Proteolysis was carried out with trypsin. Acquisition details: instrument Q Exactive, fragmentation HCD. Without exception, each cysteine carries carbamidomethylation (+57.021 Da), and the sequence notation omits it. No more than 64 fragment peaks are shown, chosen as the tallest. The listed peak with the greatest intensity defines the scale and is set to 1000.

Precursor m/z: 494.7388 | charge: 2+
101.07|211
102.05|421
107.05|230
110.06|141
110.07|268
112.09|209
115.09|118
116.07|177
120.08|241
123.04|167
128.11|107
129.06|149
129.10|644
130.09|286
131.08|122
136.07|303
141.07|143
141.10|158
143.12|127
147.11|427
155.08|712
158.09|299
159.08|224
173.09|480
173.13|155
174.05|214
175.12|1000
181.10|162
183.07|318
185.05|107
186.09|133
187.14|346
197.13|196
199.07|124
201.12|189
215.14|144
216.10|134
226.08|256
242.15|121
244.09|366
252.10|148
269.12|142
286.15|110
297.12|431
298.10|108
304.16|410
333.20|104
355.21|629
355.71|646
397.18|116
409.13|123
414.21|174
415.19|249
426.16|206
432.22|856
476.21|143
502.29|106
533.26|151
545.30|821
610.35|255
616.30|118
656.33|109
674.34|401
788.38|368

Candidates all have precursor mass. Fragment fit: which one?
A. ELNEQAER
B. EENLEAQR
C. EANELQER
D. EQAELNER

C = EANELQER. Matched ions (b and y): 2 for A, 1 for B, 6 for C and 2 for D.

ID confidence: firm
Labelled peaks: 175.12 y1; 432.22 y3; 545.30 y4; 173.09 a2; 297.12 b3-H2O; 102.05 a1; 304.16 y2; 674.34 y5; 788.38 y6; 183.07 b2-H2O; 158.09 y1-NH3; 415.19 y3-NH3; 101.07 immonium Q; 112.09 immonium R-NH3; 426.16 b4-H2O; 414.21 y3-H2O; 286.15 y2-H2O; 656.33 y5-H2O; 298.10 b3-NH3